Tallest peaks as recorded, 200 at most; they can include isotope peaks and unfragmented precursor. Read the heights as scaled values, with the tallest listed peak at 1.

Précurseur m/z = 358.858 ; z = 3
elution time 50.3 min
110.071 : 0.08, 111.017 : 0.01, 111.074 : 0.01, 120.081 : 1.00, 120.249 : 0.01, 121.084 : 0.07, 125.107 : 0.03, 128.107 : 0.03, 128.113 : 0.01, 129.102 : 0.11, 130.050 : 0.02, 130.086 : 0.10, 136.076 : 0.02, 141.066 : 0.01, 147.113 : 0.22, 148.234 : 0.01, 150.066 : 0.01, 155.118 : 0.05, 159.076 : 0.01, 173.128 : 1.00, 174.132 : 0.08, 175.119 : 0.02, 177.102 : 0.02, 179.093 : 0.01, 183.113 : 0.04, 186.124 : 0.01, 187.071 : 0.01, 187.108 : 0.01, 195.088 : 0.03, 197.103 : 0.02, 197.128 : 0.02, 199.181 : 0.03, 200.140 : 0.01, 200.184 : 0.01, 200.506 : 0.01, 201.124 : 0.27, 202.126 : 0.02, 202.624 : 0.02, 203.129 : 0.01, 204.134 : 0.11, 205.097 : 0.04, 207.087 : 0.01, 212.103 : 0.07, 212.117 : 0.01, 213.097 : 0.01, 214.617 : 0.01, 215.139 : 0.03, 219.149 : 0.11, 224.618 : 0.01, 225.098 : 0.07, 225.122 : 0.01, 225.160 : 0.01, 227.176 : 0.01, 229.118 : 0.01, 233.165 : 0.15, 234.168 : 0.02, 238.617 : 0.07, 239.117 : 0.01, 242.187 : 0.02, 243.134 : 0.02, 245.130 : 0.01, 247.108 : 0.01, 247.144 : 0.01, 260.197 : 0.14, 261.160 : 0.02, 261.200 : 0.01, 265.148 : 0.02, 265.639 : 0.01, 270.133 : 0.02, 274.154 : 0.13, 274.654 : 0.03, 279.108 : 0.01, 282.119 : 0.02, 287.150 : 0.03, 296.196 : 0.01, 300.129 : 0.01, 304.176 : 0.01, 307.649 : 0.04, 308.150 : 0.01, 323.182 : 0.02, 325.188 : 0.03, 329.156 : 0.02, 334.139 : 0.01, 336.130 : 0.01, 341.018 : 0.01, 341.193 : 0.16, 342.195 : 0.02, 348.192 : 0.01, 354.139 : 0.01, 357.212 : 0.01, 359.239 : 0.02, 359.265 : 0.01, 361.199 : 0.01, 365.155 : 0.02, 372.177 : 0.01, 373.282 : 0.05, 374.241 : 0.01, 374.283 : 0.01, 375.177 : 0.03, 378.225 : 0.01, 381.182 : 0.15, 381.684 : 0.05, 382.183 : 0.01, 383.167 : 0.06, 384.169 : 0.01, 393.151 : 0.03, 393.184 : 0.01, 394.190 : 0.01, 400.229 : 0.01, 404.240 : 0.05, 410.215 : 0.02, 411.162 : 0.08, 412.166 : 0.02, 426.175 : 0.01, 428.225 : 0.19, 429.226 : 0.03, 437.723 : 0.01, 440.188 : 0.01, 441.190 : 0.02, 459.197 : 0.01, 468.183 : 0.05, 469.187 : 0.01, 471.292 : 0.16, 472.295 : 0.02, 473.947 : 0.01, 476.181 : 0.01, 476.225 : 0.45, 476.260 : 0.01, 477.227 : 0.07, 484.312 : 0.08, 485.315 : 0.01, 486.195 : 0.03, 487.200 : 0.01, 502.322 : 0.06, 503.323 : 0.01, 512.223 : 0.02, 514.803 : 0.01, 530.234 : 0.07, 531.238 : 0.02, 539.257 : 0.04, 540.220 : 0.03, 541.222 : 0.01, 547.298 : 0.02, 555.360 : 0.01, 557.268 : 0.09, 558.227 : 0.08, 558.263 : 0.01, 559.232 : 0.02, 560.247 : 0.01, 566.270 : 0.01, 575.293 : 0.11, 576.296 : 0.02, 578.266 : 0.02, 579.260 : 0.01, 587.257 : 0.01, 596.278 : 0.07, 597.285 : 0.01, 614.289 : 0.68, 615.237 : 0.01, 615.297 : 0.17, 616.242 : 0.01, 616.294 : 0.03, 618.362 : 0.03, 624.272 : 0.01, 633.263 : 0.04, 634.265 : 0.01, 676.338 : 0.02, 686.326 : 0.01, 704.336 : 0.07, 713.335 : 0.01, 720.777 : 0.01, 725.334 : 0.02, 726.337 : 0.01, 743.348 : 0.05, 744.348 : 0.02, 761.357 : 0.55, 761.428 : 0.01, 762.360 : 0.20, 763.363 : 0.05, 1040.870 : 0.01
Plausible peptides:
  LSLFGESHGK (prob. 99%)
Modified residues: none; Calculated monoisotopic mass: 1073.5506 Da; Cleavages seen: 8 of 9; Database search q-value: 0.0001; Protein: Chorismate synthase (aroC, A0A857DFM8); Residues: 11-20; Precursor neutral mass: 1073.552 Da
Fragment annotation:
- imm H, 110.07
- imm H iso1, 111.07
- imm F, 120.08
- imm F iso1, 121.08
- y1-H2O, 129.10
- y1-NH3, 130.09
- y1, 147.11
- internal GE-CO, 159.08
- a2, 173.13
- a2 iso1, 174.13
- internal FG-CO, 177.10
- b2-H2O, 183.11
- y2-H2O, 186.12
- internal GE, 187.07
- y2-NH3, 187.11
- internal HG, 195.09
- internal SH-CO, 197.10
- b2, 201.12
- b2 iso1, 202.13
- b2 iso2, 203.13
- y2, 204.13
- internal FG, 205.10
- internal SH-H2O, 207.09
- y4^2, 214.62
- internal SH, 225.10
- internal LF-CO, 233.17
- internal LF-CO iso1, 234.17
- internal LF, 261.16
- y5-H2O^2, 270.13
- internal SHG, 282.12
- b3-H2O, 296.20
- y6^2, 307.65
- y6^2 iso1, 308.15
- y3-H2O, 323.18
- internal FGE, 334.14
- internal ESH-H2O, 336.13
- y3, 341.19
- y3 iso1, 342.20
- internal SLF, 348.19
- internal ESH, 354.14
- y7-H2O^2, 372.18
- y7^2, 381.18
- y7^2 iso1, 381.68
- y7^2 iso2, 382.18
- y4-H2O, 410.22
- internal GESH, 411.16
- internal GESH iso1, 412.17
- y4, 428.23
- y4 iso1, 429.23
- y8^2, 437.72
- y5-H2O, 539.26
- y5, 557.27
- y6-H2O, 596.28
- y6-H2O iso1, 597.29
- y6, 614.29
- y6 iso1, 615.30
- y6 iso2, 616.29
- y7-H2O, 743.35
- y7-H2O iso1, 744.35
- y7, 761.36
- y7 iso1, 762.36
- y7 iso2, 763.36

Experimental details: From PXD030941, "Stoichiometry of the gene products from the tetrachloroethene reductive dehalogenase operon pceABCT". Sample organism: Dehalobacter restrictus. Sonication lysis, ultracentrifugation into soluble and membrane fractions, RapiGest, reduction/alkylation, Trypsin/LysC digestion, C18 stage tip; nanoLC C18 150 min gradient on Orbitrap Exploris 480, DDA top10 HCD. The protease here was trypsin. MS/MS on Orbitrap Exploris 480, fragmentation by HCD.